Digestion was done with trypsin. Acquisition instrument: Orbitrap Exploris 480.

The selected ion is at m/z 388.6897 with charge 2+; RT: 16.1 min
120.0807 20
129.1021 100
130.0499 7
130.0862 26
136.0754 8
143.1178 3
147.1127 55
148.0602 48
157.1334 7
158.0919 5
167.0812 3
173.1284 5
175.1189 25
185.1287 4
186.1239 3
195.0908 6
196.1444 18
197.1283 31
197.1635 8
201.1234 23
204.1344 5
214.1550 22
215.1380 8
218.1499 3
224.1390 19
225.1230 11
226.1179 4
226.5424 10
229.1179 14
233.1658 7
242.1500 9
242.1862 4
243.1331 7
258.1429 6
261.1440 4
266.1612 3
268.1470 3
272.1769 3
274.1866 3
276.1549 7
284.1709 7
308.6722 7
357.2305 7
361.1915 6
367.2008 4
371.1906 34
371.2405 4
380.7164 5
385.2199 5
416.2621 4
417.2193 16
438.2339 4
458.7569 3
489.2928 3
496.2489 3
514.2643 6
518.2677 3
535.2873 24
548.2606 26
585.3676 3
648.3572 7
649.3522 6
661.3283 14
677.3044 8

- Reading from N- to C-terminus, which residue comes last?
  Arginine, symbol R.

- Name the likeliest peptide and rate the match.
  VEMGGAGR
Estimated probability: 95%
Also possible: none close

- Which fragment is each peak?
  * 158.0919 = y(1)-NH3
* 175.1189 = y(1)
* 201.1234 = a(2)
* 229.1179 = b(2)
* 417.2193 = y(5)
* 548.2606 = y(6)
* 677.3044 = y(7)

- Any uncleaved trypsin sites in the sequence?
  None.

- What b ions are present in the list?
  b2.